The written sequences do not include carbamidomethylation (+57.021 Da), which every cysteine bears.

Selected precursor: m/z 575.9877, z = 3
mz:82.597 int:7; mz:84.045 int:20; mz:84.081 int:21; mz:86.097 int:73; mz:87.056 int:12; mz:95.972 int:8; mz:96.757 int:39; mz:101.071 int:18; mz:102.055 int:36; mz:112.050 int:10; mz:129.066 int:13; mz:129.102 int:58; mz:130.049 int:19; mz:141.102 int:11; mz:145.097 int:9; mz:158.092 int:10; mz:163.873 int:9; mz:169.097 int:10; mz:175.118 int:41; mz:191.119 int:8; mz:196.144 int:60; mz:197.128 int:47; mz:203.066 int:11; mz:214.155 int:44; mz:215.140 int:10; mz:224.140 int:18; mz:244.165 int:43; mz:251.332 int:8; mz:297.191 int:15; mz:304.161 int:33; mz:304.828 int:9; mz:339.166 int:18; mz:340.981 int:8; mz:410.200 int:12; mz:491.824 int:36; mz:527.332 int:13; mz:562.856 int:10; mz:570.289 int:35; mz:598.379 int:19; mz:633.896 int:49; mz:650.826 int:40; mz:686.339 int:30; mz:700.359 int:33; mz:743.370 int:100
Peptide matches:
1) (+42.01)-SSDQAAAAPAKKVSKPK (90%)
Theoretical neutral mass: 1724.9421 Da
Precursor mass error: -0.5 ppm
Matched intensity: 29%
Cleavages seen: 6 of 16
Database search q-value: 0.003
Protein: H15 domain-containing protein (TRIADDRAFT_53828, B3RQA0)
Protein positions: 2-18
Fragment matches: 244.165 y2; 491.824 y9^2+; 562.856 y11^2+; 598.379 y12^2+; 633.896 y13^2+; 130.049 b1; 129.102 y1-H2O; 102.055 a1; 84.045 imm(Q-NH3); 84.081 imm(K-NH3); 101.071 imm(Q)

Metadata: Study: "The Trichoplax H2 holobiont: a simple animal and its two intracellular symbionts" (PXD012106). The sample was obtained from Trichoplax sp. H2. Sample conditions: material: whole animals. Protease for the digest: trypsin. Setup: Q Exactive, HCD.